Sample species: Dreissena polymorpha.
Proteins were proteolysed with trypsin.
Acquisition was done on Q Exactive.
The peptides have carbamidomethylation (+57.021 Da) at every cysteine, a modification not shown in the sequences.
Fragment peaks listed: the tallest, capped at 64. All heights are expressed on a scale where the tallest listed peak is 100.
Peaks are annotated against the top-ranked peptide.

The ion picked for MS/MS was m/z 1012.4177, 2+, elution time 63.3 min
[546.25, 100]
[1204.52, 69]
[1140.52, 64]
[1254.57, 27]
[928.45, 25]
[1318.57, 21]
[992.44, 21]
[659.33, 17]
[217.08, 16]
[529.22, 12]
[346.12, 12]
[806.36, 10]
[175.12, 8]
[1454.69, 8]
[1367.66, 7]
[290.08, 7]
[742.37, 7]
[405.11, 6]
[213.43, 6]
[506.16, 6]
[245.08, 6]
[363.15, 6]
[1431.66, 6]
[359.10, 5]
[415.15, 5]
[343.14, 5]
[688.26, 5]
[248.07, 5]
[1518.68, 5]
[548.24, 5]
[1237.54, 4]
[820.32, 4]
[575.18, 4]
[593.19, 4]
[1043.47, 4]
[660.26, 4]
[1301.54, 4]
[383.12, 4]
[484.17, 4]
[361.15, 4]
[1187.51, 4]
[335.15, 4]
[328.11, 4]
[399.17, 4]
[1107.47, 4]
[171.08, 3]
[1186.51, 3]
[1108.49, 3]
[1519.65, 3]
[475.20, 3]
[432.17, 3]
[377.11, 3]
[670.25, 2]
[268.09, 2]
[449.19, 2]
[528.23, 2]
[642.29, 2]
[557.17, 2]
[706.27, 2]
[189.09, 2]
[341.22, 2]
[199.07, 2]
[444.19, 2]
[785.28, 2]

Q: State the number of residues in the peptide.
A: 16 amino acid residues.

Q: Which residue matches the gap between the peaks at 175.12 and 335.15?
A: The two peaks differ by 160.03; this matches cysteine (C) with carbamidomethylation, residue mass 160.03.

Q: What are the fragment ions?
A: y1 +R 175.12; y2 +C 335.15; y3 +N 449.19; y4 +P 546.25; y5 +I 659.33; y6 +M[Oxidation] 806.36; y7 +W 992.44; y8 +D 1107.47; y9 +P 1204.52; y10 +N 1318.57; y11 +L 1431.66; y12 +S 1518.68; b2 +TD 217.08; b3 +E 346.12; b4 +C 506.16; b5 +S 593.19; b6 +L 706.27; b7 +N 820.32; y3-NH3 432.17; y4-H2O 528.23; y4-NH3 529.22; y5-NH3 642.29; y6-CH4SO 742.37; y7-CH4SO 928.45; y8-CH4SO 1043.47; y9-CH4SO 1140.52; y9-H2O 1186.51; y9-NH3 1187.51; y10-CH4SO 1254.57; y10-NH3 1301.54; y11-CH4SO 1367.66; y12-CH4SO 1454.69; b2-H2O 199.07; b3-H2O 328.11; b5-H2O 575.18; b6-H2O 688.26; a2 189.09; internal DE 245.08; internal CS 248.07; internal EC 290.08; internal CSL-H2O 343.14; internal CSL 361.15; internal DEC 405.11; internal CSLN 475.20

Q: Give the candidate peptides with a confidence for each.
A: TDECSLNPDWM[Oxidation]IPNCR (prob. 0.99)

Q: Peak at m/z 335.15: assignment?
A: That's y2 at m/z 335.15, in other words the last 2 residues (CR), charge 1+.

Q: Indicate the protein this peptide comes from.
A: Metalloendopeptidase (DPMN_132826, A0A9D4FVU7), residues 528 to 543; it is shared, with other genes numbering 4.